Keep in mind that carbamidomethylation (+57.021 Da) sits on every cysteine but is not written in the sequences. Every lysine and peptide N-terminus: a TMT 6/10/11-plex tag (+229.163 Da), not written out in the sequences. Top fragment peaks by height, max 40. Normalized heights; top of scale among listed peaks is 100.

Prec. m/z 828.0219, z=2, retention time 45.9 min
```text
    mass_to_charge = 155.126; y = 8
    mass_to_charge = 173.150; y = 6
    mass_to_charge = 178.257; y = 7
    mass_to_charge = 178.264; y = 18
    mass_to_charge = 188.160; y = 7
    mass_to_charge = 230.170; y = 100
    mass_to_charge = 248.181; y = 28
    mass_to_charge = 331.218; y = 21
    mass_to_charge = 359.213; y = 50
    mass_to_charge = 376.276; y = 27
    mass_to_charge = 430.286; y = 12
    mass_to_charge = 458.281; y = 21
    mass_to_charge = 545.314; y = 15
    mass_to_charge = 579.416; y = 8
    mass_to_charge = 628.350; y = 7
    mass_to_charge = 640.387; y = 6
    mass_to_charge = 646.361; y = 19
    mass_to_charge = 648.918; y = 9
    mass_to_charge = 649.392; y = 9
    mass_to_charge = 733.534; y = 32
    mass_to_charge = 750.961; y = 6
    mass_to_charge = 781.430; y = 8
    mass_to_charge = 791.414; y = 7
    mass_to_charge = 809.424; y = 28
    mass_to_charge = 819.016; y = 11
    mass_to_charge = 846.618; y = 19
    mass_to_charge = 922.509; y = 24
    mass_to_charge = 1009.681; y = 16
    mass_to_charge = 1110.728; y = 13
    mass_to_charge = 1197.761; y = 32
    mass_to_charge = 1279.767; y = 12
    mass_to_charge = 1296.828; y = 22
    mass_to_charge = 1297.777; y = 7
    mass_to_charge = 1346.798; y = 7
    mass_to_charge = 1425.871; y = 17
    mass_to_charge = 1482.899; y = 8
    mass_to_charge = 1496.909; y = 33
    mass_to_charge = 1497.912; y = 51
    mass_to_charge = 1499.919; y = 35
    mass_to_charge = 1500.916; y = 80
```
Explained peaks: intact tag = 230.17, a1 = 331.22, b1 = 359.21, y1 = 376.28, a2 = 430.29, b2 = 458.28, b3 = 545.31, b4-H2O = 628.35, b7(2+) = 640.39, b4 = 646.36, y7(2+) = 648.92, y2 = 733.53, a5 = 781.43, b5-H2O = 791.41, b5 = 809.42, p-H2O(2+) = 819.02, y3 = 846.62, b6 = 922.51, y4 = 1009.68, y5 = 1110.73, y6 = 1197.76, b7 = 1279.77, y7 = 1296.83
Best match: EVSTYIKK (firm)
Modified residues: only the fixed ones
Chemical formula: C68[13C]12H134N13[15N]3O20
Theoretical neutral mass: 1654.0274 Da
Mass error: +1.1 ppm
Intensity explained: 60%
Neutral mass: 1654.029 Da

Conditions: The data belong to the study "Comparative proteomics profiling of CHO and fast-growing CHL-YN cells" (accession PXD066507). Biological source: Cricetulus griseus. The sample: tmt channels: CHO-K1-IgG cells, CHL-YN-IgG cells, lung tissue (triplicates); fraction: 12. The digest was prepared with trypsin. These are HCD spectra acquired on Orbitrap Fusion Lumos.